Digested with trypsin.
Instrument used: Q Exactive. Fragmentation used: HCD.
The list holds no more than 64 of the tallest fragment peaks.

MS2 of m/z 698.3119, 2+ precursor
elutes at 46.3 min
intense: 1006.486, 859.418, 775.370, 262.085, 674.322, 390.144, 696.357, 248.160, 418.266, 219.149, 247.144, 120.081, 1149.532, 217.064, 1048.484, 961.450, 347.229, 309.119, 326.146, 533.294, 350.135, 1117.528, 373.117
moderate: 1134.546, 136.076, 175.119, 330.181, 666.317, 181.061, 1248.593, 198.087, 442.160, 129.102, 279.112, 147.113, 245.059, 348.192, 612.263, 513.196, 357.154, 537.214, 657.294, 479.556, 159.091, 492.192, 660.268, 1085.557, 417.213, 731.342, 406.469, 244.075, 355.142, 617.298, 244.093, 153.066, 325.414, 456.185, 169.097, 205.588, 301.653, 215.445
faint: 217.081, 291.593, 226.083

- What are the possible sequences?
  M(+15.99)NQFYYDAVTK
Probability correct: 0.90
Next best: none found

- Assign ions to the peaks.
  * 147.113 = y1
* 248.160 = y2
* 347.229 = y3
* 418.266 = y4
* 533.294 = y5
* 696.357 = y6
* 859.418 = y7
* 1006.486 = y8
* 1134.546 = y9
* 1248.593 = y10
* 262.085 = b2
* 390.144 = b3
* 537.214 = b4
* 129.102 = y1-H2O
* 1117.528 = y9-NH3
* 198.087 = b2-CH4SO
* 244.075 = b2-H2O
* 245.059 = b2-NH3
* 326.146 = b3-CH4SO
* 373.117 = b3-NH3
* 666.317 = p-CH4SO^2
* 350.135 = internal YDA
* 442.160 = internal YYD
* 513.196 = internal YYDA
* 120.081 = immonium F
* 136.076 = immonium Y